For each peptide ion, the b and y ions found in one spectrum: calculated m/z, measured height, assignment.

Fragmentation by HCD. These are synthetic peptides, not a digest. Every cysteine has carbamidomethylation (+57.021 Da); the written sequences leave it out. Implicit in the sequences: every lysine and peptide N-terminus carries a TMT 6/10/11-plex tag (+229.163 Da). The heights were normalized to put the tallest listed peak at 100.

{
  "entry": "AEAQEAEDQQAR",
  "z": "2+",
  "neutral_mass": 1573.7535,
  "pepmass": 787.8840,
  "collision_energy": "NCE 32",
  "peak_list": [[175.119,23.0,"y1"],[246.156,4.0,"y2"],[301.207,20.0,"b1"],[374.215,3.0,"y3"],[430.250,33.0,"b2"],[501.287,19.0,"b3"],[502.273,100.0,"y4"],[617.300,18.0,"y5"],[629.346,18.0,"b4"],[746.343,5.0,"y6"],[758.388,29.0,"b5"],[817.380,25.0,"y7"],[829.425,15.0,"b6"],[946.422,11.0,"y8"],[958.468,23.0,"b7"],[1073.495,78.0,"b8"],[1074.481,36.0,"y9"],[1145.518,29.0,"y10"],[1201.553,11.0,"b9"],[1274.561,20.0,"y11"],[1329.612,9.0,"b10"],[1400.649,12.0,"b11"]]
}

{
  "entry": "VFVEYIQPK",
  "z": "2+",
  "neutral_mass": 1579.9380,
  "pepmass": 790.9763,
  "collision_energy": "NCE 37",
  "peak_list": [[329.239,39.0,"b1"],[376.276,14.0,"y1"],[473.328,100.0,"y2"],[476.307,37.0,"b2"],[575.375,21.0,"b3"],[601.387,13.0,"y3"],[704.418,48.0,"b4"],[714.471,8.0,"y4"],[867.481,39.0,"b5"],[877.534,8.0,"y5"],[980.565,22.0,"b6"],[1006.577,8.0,"y6"],[1105.646,4.0,"y7"],[1108.624,18.0,"b7"],[1252.714,7.0,"y8"]]
}

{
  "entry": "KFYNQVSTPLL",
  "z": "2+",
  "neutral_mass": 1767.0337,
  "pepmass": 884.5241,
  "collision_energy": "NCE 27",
  "peak_list": [[245.186,4.0,"y2"],[342.239,62.0,"y3"],[443.286,10.0,"y4"],[530.318,2.0,"y5"],[570.334,9.0,"b5 2+"],[587.428,3.0,"b1"],[619.869,30.0,"b6 2+"],[663.385,27.0,"b7 2+"],[713.908,100.0,"b8 2+"],[734.497,1.0,"b2"],[762.435,2.0,"b9 2+"],[818.977,44.0,"b10 2+"],[897.560,2.0,"b3"],[1011.603,1.0,"b4"],[1139.661,3.0,"b5"],[1238.730,6.0,"b6"],[1325.762,5.0,"b7"],[1426.809,12.0,"b8"]]
}

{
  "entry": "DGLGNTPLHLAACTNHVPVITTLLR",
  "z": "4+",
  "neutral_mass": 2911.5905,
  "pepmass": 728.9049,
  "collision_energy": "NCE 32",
  "peak_list": [[175.119,3.0,"y1"],[345.197,1.0,"b1"],[456.797,4.0,"y8 2+"],[515.303,2.0,"b3"],[567.809,10.0,"b9 2+"],[572.324,6.0,"b4"],[603.382,3.0,"y5"],[624.351,7.0,"b10 2+"],[634.654,43.0,"b16 3+"],[639.356,1.0,"y17 3+"],[659.869,7.0,"b11 2+"],[667.677,11.0,"b17 3+"],[686.367,4.0,"b5"],[695.388,6.0,"b12 2+"],[716.466,5.0,"y6"],[733.051,1.0,"b19 3+"],[775.403,3.0,"b13 2+"],[787.415,7.0,"b6"],[815.535,2.0,"y7"],[825.927,3.0,"b14 2+"],[833.459,4.0,"y15 2+"],[882.949,36.0,"b15 2+"],[884.468,9.0,"b7"],[890.001,3.0,"y16 2+"],[912.588,100.0,"y8"],[951.478,7.0,"b16 2+"],[958.530,3.0,"y17 2+"],[997.552,5.0,"b8"],[1001.012,2.0,"b17 2+"],[1011.656,4.0,"y9"],[1063.599,1.0,"y19 2+"]]
}

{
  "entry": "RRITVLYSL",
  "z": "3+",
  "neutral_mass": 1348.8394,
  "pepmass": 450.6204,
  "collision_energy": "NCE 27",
  "peak_list": [[132.102,32.0,"y1"],[219.134,35.0,"y2"],[382.197,1.0,"y3"],[428.290,6.0,"b5 2+"],[484.832,52.0,"b6 2+"],[566.364,100.0,"b7 2+"],[609.880,77.0,"b8 2+"]]
}